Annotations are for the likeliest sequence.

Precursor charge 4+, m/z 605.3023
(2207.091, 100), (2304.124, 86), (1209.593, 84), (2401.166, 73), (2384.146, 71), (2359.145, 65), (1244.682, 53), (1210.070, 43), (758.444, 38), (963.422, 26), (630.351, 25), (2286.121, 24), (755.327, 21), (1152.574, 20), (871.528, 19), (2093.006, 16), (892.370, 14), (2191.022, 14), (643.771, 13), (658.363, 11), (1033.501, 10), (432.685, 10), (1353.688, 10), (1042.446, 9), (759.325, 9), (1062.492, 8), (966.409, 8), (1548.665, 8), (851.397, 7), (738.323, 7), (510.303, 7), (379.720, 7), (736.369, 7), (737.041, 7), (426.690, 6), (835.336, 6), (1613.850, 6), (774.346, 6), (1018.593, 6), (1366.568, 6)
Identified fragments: 630.351 y5; 758.444 y6 +K; 379.720 y6^2; 871.528 y7 +I; 1018.593 y8 +F; 1244.682 y10 +PE; 658.363 y11^2 +A; 2207.091 y18; 736.369 y18^3; 2304.124 y19 +P; 1152.574 y19^2; 851.397 b7; 966.409 b8 +D; 774.346 b13^2; 2093.006 y17-NH3; 2286.121 y19-H2O; 1209.593 prec^2; 755.327 int PQREED
Candidates:
1) NPPQREEDHAPEFIKVRENL - firm, 99%
PTMs: none | Calculated mass: 2417.2088 Da | Explained intensity: 56% | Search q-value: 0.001 | Protein match: Actin-associated protein FAM107A (Fam107a, M0R3K6) | Observed mass: 2417.180 Da | Stretches of unproven order: P3-E7, P11-E12, V16-L20

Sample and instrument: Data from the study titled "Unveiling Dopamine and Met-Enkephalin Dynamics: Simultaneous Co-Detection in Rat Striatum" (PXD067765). The biological source of the sample is Rattus norvegicus. Released neuropeptides captured on C18 microbeads placed on striatal slices, eluted and analysed by nanoLC-nanoESI-TIMS-MS/MS on a Bruker timsTOF Pro 2. Experimental condition: material: striatal slice releasate; extract: C18 microbead capture. The analysis was done without digesting the sample with a protease. The measurements were made on timsTOF Pro 2.